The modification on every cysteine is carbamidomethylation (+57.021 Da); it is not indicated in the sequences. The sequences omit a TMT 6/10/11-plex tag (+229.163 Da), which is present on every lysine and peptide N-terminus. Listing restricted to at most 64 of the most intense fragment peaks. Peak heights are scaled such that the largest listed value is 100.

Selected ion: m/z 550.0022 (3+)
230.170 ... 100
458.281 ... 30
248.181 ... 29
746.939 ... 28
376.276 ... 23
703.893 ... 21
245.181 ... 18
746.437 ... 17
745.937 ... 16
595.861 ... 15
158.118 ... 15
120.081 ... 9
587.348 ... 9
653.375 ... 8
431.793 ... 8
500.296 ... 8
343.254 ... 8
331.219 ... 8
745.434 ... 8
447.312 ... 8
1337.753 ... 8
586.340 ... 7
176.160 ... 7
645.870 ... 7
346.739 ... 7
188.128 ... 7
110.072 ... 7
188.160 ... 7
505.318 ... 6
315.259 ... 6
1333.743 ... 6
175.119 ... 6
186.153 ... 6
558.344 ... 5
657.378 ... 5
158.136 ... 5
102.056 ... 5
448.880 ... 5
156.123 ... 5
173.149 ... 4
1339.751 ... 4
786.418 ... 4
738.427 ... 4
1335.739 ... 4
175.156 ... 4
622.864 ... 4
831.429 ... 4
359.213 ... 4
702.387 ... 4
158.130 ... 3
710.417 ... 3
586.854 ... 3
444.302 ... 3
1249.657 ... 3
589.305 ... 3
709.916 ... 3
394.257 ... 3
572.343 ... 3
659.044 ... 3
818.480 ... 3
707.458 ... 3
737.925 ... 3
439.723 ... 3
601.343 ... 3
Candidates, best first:
1. LDQAEKEK: 0.99
Modified residues: only the fixed ones | Mass error: +2.2 ppm | Intensity explained: 42% | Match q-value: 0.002
Peaks accounted for:
102.06	E immonium
230.17	whole tag
315.26	a1
343.25	b1
376.28	y1
431.79	y3++
458.28	b2
505.32	y2
558.34	a3
572.34	b6++
586.34	b3
586.85	y6-H2O++
587.35	y6-NH3++
595.86	y6++
653.38	y7++
657.38	b4
786.42	b5

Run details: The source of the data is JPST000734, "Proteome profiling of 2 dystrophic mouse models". The sample analysed here came from Mus musculus. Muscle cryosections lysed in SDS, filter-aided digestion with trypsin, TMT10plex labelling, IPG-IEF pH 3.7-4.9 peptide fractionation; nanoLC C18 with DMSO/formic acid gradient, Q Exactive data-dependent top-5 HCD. Sample conditions: strain: C57BL/6 background; material: tibialis anterior muscle; health: mixed: healthy and Duchenne muscular dystrophy models; multiplexed genotypes: wild type, mdx, mdx52 (3 mice each); fraction: IEF fraction 66. The proteins were cleaved with trypsin. Fragmentation by HCD; spectra measured on Q Exactive.